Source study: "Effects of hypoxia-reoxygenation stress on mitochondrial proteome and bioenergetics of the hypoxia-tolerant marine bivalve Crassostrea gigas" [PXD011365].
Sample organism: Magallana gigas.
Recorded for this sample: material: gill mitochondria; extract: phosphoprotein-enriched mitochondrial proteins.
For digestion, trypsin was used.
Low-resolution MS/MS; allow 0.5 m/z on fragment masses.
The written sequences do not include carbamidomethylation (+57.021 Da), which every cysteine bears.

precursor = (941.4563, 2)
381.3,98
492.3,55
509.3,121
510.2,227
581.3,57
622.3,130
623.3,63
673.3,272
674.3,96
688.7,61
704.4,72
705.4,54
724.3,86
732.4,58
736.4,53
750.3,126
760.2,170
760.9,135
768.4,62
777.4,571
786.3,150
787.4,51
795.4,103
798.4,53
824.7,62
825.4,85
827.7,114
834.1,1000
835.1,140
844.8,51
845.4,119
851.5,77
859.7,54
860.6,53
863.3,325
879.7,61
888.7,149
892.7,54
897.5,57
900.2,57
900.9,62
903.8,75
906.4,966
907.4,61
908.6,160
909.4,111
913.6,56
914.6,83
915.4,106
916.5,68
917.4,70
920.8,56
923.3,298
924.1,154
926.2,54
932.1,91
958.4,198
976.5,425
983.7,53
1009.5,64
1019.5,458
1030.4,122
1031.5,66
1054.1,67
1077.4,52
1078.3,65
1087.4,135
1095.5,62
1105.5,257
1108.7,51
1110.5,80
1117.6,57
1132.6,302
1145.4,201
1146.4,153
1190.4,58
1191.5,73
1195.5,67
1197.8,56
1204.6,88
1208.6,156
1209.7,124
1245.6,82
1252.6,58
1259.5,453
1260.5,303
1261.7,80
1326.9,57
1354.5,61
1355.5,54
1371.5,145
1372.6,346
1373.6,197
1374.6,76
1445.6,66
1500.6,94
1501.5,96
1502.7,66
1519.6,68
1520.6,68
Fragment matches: y5+ = 581.3; y7+ = 777.4; y8+ = 906.4; y9+ = 1019.5; y9++ = 510.2; y10+ = 1132.6; y11+ = 1245.6; b7+ = 750.3; b8+ = 863.3; b9+ = 976.5; b10+ = 1105.5; b7-H2O+ = 732.4; b8-H2O+ = 845.4; b9-H2O+ = 958.4; b10-H2O+ = 1087.4; y8+ iso1 = 907.4
Possible peptides:
1. DTFGSELLIEPVDGDFK, 99%
Mods: none
Molecular formula: C85H128N18O30
Bond coverage: 6 of 16
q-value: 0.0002
Precursor neutral mass: 1880.898 Da
Residues the ladder does not order: D1-E6, P11-V12, D13-K17